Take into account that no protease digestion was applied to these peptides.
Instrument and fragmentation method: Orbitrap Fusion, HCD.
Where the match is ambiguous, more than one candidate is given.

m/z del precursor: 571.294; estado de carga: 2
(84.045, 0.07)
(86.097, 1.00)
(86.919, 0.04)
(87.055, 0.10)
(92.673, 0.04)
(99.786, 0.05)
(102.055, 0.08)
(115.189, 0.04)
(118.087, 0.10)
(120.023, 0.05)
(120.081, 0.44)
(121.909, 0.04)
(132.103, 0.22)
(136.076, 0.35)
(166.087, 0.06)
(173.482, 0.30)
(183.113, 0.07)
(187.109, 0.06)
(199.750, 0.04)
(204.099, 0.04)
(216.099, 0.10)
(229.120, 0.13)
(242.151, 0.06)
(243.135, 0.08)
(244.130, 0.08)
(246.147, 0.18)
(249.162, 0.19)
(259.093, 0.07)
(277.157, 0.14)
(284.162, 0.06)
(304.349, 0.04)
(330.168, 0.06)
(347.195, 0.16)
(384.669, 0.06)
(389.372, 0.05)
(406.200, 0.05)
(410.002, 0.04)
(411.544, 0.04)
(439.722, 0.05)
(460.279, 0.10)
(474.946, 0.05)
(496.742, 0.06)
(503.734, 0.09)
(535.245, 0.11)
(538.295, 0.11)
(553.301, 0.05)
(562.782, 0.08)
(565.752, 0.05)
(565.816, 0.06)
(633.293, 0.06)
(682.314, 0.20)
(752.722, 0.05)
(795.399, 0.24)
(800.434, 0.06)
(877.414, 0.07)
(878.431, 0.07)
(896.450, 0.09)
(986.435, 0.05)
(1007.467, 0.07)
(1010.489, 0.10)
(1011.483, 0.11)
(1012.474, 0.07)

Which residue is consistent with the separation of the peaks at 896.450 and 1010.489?
The peaks are 114.039 apart, matching asparagine (N) with residue mass 114.043.

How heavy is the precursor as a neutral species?
1140.573 Da, found by subtracting 1.00728 from the m/z and multiplying the difference by 2.

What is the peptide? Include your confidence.
YLEEFITNI
Probability correct: 0.99

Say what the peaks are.
84.045 imm E-H2O, 86.097 imm L/I, 87.055 imm N, 102.055 imm E, 120.081 imm F, 132.103 y(1), 136.076 imm Y, 216.099 internal TN, 229.120 y(2)-NH3, 243.135 internal LE, 246.147 y(2), 249.162 a(2), 259.093 internal EE, 277.157 b(2), 330.168 y(3)-NH3, 347.195 y(3), 406.200 b(3), 460.279 y(4), 535.245 b(4), 562.782 parent-NH3++, 682.314 b(5), 795.399 b(6), 878.431 b(7)-H2O, 896.450 b(7), 1010.489 b(8), 1011.483 b(8) 13C

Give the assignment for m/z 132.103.
The identity of the m/z 132.103 peak is y(1): the last residue (I), charge 1+.

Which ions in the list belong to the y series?
y1, y2, y3 and y4.

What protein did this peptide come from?
Exocyst complex component 6B (EXOC6B, Q9Y2D4), residues 572 to 580.